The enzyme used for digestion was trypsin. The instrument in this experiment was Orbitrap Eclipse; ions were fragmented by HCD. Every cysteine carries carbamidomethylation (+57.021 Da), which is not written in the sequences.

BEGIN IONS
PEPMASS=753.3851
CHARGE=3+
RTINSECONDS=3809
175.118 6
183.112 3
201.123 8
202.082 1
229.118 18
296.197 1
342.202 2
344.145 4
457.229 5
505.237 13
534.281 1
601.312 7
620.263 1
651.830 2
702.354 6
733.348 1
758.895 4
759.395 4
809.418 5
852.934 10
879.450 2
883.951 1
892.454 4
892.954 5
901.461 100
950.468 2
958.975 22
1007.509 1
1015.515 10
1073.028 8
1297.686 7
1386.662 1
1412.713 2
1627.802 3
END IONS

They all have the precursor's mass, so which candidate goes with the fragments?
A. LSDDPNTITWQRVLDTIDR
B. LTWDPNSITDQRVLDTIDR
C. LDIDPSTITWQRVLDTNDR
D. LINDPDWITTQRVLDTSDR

Answer: C
How many b and y ions match? 3 for A, 2 for B, 16 for C and 2 for D.

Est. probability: 0.99
Explained peaks:
ion	m/z
y15++	901.461
y16++	958.975
b2	229.118
y4	505.237
y14++	852.934
y17++	1015.515
a2	201.123
y18++	1073.028
y11++	702.354
y1	175.118
b4	457.229
y13++	809.418
y15-NH3++	892.954
y12++ iso1	759.395
int. DID	344.145
y12++	758.895
y15-H2O++	892.454
y10++	651.830
b3	342.202
y16-NH3++	950.468
y5	620.263
y6	733.348
y11-NH3	1386.662